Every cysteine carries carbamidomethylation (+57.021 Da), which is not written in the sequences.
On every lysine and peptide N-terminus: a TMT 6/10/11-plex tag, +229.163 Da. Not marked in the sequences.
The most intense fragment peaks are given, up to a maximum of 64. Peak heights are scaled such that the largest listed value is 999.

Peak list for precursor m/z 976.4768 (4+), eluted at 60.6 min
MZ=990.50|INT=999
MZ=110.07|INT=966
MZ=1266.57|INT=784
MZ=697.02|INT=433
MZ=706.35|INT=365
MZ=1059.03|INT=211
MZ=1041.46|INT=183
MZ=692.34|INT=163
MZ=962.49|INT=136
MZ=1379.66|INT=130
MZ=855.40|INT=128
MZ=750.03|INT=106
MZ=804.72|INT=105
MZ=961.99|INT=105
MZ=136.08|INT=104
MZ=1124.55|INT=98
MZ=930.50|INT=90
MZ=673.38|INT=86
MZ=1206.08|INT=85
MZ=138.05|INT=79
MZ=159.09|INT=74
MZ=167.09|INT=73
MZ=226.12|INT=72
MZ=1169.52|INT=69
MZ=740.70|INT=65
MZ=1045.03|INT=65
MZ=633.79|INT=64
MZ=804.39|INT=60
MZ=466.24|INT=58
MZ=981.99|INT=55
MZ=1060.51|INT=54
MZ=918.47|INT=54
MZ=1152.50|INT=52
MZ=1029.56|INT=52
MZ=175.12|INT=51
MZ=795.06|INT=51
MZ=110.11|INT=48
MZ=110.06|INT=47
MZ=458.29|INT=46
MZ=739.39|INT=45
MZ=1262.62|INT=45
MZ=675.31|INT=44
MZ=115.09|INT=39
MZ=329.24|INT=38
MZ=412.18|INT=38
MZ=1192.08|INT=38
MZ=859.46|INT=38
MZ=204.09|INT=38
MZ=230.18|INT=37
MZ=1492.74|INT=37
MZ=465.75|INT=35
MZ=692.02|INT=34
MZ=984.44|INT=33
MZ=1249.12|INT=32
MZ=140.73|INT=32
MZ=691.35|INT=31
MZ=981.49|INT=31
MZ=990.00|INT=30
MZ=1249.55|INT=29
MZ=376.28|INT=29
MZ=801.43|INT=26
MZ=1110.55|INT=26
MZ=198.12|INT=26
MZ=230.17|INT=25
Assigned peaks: {"175.12": "y1", "466.24": "y3", "692.34": "y5", "855.40": "y6", "984.44": "y7", "1041.46": "y8", "1169.52": "y9", "1266.57": "y10", "633.79": "y10++", "1379.66": "y11", "1492.74": "y12", "329.24": "b1", "458.29": "b2", "673.38": "b5", "859.46": "b6", "930.50": "b7", "1029.56": "b8", "739.39": "b11++", "918.47": "b14++", "961.99": "b15++", "990.50": "b16++", "1059.03": "b17++", "706.35": "b17+++", "1124.55": "b18++", "750.03": "b18+++", "1206.08": "b19++", "804.39": "b19+++", "1262.62": "b20++", "675.31": "y5-NH3", "1152.50": "y9-NH3", "1249.55": "y10-NH3", "981.49": "b16-H2O++", "981.99": "b16-NH3++", "198.12": "int PQ-CO", "226.12": "int PQ", "412.18": "int PQGE", "110.07": "Imm-H", "136.08": "Imm-Y", "159.09": "Imm-W", "230.17": "cleaved tag", "804.72": "b19+++ M+1", "962.49": "b15++ M+1"}
Candidate: VEGGTWAVYERPNFSGHMYILPQGEYPEYQR (prob. 99%)
Monoisotopic mass: 3901.8725 Da; Precursor mass error: +1.4 ppm; Bond coverage: 22 of 30; Protein: Gamma-crystallin S (Crygs, O35486); Protein positions: 42-72; Order not fixed by the main ion series: G3-T5, Y9-R11, P12-F14, P27-E28, Y29-Q30

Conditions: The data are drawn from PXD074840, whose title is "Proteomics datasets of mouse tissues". The sample was taken from Mus musculus. Sample details: strain: C57BL/6N; sex: male and female mixed in TMT set. Protein digestion was performed with trypsin. Acquisition: HCD on Orbitrap Exploris 240.